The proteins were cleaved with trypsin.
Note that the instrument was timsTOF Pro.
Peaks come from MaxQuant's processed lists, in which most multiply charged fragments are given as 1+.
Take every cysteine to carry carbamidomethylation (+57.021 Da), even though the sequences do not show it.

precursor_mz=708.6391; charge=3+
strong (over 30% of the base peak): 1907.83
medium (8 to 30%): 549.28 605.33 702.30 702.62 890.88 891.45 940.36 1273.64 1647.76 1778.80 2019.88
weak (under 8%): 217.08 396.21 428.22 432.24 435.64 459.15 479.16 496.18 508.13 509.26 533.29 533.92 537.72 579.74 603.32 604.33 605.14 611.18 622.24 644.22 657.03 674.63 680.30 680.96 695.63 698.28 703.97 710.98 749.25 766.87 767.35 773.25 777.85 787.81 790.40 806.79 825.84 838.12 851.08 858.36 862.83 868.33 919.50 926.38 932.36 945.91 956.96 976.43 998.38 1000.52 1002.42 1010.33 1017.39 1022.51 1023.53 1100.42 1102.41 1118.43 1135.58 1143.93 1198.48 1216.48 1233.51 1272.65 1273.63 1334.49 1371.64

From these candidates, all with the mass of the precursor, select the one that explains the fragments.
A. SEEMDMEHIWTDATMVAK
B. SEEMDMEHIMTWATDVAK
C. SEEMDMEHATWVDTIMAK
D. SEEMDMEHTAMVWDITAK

B fits best. b and y ions matched in the spectrum: 9 for A, 15 for B, 7 for C and 7 for D.

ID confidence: 0.99
Fragment ions: {"y4": 432.24, "y5": 533.29, "y6": 604.33, "y7": 790.40, "y8": 891.45, "y9": 1022.51, "y10": 1135.58, "y11": 1272.65, "y13++": 766.87, "y14": 1647.76, "y15": 1778.80, "y16": 1907.83, "b2": 217.08, "b9": 1102.41, "b11": 1334.49, "y16-NH3++": 945.91, "y17-NH3": 2019.88, "b4-H2O": 459.15}